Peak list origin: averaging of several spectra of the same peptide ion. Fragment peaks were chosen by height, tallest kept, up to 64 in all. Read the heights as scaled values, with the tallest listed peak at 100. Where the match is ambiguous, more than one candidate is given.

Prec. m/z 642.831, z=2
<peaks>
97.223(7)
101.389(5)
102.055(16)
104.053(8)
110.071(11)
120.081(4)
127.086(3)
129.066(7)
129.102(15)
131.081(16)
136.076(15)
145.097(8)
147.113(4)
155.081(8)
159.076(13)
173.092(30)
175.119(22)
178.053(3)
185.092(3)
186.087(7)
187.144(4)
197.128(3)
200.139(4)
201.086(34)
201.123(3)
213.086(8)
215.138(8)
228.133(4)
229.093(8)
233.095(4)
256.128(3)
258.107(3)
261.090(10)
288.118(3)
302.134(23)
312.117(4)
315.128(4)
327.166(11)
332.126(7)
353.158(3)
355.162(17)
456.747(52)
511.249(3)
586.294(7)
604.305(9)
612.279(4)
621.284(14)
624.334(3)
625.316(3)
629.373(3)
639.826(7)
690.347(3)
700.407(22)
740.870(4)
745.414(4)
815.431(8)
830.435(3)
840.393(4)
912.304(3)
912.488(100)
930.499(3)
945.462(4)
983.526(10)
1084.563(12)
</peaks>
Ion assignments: 175.12 is y1; 629.37 is y5; 700.41 is y6; 815.43 is y7; 912.49 is y8; 456.75 is y8^2+; 983.53 is y9; 1084.56 is y10; 201.09 is b2; 302.13 is b3; 355.16 is b4-H2O; 173.09 is a2; 185.09 is PD-CO internal; 186.09 is AN internal; 200.14 is NL-CO internal; 213.09 is PD internal; 228.13 is NL internal; 229.09 is NN internal; 102.06 is Imm-E
First choice: AETAPDANNLLR
Posterior probability: 99%
Mods: none
Explained intensity: 58%
Protein's organism: Escherichia coli
Order not fixed by the main ion series: A1-E2, N8-L11

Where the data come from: The sample was taken from Escherichia coli. These are HCD spectra.